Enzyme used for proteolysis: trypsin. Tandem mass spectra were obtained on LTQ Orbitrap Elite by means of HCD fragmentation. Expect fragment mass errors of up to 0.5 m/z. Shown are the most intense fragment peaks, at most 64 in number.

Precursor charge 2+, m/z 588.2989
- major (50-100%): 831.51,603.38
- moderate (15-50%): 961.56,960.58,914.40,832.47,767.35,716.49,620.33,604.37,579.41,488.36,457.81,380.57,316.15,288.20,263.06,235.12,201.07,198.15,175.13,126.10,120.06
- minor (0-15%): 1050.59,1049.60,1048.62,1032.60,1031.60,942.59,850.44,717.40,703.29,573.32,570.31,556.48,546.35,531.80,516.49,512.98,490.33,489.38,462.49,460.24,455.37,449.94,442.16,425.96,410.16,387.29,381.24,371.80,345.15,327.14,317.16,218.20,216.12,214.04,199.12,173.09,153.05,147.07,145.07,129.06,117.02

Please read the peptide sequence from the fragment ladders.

The precursor's neutral mass is 1174.583 Da, given m/z 588.2989 and charge 2+.

Reading from the C-terminal end, the y series starts at water plus a proton (19.018):
y1 175.13: +156.11 = R
y2 288.20: +113.07 = L/I
y3 387.29: +99.09 = V
y4 488.36: +101.07 = T
y5 603.38: +115.02 = D
y6 716.49: +113.11 = L/I
y7 831.51: +115.02 = D
y8 960.58: +129.07 = E
y9 1031.60: +71.02 = A
Remaining mass between the last y ion and MH+: 143.99 = a gap, perhaps G + S

b ions: N-terminus first, starting mass one proton (1.007):
b2 145.07: +144.06 = a gap, perhaps G + S
b3 216.12: +71.05 = A
b4 345.15: +129.03 = E
b5 460.24: +115.09 = D
b6 573.32: +113.08 = L/I

Reading, N- to C-terminus: [144.06]AEDLDTVLR (unresolved stretches are given as masses). Leu and Ile weigh the same, so both are written L.

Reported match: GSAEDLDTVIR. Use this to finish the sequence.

144.06: GS, 144.053 by calculation
Total: 1174.583 Da calculated, 1174.583 Da from the precursor.

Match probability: 99%
Peaks accounted for: 117.02 -> a2+ | 145.07 -> b2+ | 175.13 -> y1+ | 198.15 -> b3-H2O+ | 216.12 -> b3+ | 288.20 -> y2+ | 327.14 -> b4-H2O+ | 345.15 -> b4+ | 387.29 -> y3+ | 442.16 -> b5-H2O+ | 460.24 -> b5+ | 488.36 -> y4+ | 489.38 -> y4+ M+1 | 516.49 -> y9++ | 573.32 -> b6+ | 579.41 -> precursor-H2O++ | 603.38 -> y5+ | 604.37 -> y5+ M+1 | 716.49 -> y6+ | 717.40 -> y6+ M+1 | 831.51 -> y7+ | 832.47 -> y7+ M+1 | 960.58 -> y8+ | 961.56 -> y8+ M+1 | 1031.60 -> y9+ | 1032.60 -> y9+ M+1